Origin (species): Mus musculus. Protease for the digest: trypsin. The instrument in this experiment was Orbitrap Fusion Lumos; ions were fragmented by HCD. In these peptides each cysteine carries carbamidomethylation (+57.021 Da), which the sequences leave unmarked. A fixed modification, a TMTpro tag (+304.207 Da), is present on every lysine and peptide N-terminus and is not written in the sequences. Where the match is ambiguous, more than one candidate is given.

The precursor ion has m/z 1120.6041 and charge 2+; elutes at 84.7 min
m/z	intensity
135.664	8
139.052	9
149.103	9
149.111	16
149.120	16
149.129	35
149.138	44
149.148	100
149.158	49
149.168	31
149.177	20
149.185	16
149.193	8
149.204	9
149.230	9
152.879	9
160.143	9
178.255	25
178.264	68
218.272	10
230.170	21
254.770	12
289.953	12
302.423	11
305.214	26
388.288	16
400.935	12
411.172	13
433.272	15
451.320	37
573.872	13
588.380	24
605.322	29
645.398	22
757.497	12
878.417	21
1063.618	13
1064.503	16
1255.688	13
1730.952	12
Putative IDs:
#1 QGDTGDWIGTFLGHK	almost certain, 99%
PTMs: only the fixed ones; Precursor mass error: +2.4 ppm; Matched intensity: 24%; Measured neutral mass: 2239.194 Da
Fragment matches: 305.214 [whole tag], 433.272 [b1+], 451.320 [y1+], 588.380 [y2+], 605.322 [b3+], 645.398 [y3+], 878.417 [b6+], 1063.618 [y7+], 1064.503 [b7+]